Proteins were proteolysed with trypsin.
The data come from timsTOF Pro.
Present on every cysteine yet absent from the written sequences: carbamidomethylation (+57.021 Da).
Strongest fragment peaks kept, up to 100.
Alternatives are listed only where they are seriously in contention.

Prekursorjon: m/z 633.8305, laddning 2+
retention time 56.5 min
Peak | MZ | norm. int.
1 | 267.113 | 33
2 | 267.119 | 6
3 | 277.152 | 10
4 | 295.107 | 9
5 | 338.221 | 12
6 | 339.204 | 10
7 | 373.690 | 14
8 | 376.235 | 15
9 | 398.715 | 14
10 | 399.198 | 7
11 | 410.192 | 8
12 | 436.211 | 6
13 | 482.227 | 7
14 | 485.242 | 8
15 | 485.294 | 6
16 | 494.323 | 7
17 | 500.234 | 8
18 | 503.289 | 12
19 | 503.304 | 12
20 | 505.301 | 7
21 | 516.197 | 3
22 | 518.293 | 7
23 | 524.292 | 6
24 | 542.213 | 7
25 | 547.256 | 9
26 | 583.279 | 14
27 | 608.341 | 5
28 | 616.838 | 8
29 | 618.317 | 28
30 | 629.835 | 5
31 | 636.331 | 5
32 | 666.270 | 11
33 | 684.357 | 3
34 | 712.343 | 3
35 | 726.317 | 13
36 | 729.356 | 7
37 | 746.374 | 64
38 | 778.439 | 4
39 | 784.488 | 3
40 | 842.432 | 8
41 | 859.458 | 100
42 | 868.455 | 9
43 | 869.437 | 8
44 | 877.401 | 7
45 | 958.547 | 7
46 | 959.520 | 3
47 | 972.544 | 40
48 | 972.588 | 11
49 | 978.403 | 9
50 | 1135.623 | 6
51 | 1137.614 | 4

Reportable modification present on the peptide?
No, none to report.

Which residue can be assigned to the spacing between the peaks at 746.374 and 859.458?
The two peaks differ by 113.084; this matches leucine or isoleucine (L/I), residue mass 113.084.

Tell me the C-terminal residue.
Arginine, written R.

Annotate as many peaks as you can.
y7 = 859.46, y6 = 746.37, y8 = 972.54, y5 = 618.32, y6^2 = 373.69, y4 = 503.29, int. YL = 277.15, b2 = 295.11, y7-NH3 = 842.43, y6-NH3 = 729.36, int. YLLQ = 518.29, a2 = 267.12

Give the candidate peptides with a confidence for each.
MYLLQDQLSR
Confidence in the match: 0.99

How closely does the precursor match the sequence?
Calculation gives m/z 633.8292, hence an error of +2.1 ppm.